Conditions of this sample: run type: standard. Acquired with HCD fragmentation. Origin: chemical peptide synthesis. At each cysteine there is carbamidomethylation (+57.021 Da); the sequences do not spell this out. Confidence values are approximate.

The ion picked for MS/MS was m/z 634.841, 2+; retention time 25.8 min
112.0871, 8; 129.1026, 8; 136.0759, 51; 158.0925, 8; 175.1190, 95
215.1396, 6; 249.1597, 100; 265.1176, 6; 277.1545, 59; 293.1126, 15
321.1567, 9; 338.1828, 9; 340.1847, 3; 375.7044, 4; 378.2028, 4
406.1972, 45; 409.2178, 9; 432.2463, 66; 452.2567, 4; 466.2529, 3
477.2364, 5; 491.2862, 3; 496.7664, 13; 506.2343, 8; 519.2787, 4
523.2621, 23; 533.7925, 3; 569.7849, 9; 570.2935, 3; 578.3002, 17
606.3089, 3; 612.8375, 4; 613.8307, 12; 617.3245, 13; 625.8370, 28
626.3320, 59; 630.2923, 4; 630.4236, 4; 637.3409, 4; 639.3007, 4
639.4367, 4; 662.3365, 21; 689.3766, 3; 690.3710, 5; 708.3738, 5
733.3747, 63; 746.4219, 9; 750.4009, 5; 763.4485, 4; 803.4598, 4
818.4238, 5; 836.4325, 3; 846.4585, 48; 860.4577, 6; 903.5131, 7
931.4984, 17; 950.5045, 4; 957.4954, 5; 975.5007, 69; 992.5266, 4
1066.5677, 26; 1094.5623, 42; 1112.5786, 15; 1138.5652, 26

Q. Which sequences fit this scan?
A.
- LYEIARNAYR (confidence 99%)

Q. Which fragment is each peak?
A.
- immonium R-NH3, 112.0871
- immonium Y, 136.0759
- y1-NH3, 158.0925
- y1, 175.1190
- a2, 249.1597
- internal YE-CO, 265.1176
- b2, 277.1545
- internal YE, 293.1126
- y2-NH3, 321.1567
- y2, 338.1828
- y5++, 340.1847
- y6++, 375.7044
- a3, 378.2028
- b3, 406.1972
- y3, 409.2178
- y7++, 432.2463
- b8++, 466.2529
- internal YEIA, 477.2364
- a4, 491.2862
- y8++, 496.7664
- y4-NH3, 506.2343
- b4, 519.2787
- y4, 523.2621
- y9-NH3++, 569.7849
- y9++, 578.3002
- prec-H2O++, 625.8370
- prec-NH3++, 626.3320
- y5-NH3, 662.3365
- y6-NH3, 733.3747
- b6, 746.4219
- y6, 750.4009
- y7-NH3, 846.4585
- b7, 860.4577
- b8, 931.4984
- y8-NH3, 975.5007
- y8, 992.5266
- a9, 1066.5677
- b9, 1094.5623
- y9-NH3, 1138.5652